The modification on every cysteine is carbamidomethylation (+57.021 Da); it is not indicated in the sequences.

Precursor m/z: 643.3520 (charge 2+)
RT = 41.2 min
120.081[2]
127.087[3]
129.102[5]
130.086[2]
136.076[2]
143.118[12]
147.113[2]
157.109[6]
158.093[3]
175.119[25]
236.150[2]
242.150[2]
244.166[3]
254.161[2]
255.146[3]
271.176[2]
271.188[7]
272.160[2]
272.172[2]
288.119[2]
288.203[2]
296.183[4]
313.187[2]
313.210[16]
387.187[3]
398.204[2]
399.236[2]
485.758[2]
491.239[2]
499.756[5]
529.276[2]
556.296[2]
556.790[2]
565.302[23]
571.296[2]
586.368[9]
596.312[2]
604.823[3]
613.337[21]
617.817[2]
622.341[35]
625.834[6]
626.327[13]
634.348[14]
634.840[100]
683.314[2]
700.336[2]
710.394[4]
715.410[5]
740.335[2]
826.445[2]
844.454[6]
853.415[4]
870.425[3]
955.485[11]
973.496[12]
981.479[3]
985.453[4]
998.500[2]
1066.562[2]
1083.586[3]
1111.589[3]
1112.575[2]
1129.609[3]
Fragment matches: 157.11 y1-H2O+, 158.09 y1-NH3+, 175.12 y1+, 242.15 internal-IQ, 271.18 y2-NH3+, 288.20 y2+, 296.18 b2-NH3+, 313.21 b2+, 399.24 y3-NH3+, 491.24 b8-NH3++, 499.76 b8++, 556.30 b9++, 556.79 y9-NH3++, 565.30 y9++, 571.30 b4+, 586.37 y5+, 634.35 precursor-H2O++, 634.84 precursor-NH3++, 683.31 b5-NH3+, 700.34 b5+, 715.41 y6+, 740.34 b6-NH3+, 826.45 y7-H2O+, 844.45 y7+, 853.42 b7-NH3+, 955.49 y8-H2O+, 973.50 y8+, 981.48 b8-NH3+, 998.50 b8+, 1083.59 a9+, 1111.59 b9+, 1112.58 y9-NH3+
Likeliest peptide: RREEEGIQLR 0.65 or RREEEGLQLR 0.30

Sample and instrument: Material from Homo sapiens was analysed. Sample details: clinical group: histologically normal; time: fetal; material: brain; extract: basic reversed-phase peptide fractionation; method: basic reversed-phase fractionation, LTQ Orbitrap Elite; fraction: 06. The protease used was trypsin. The experiment used HCD for fragmentation.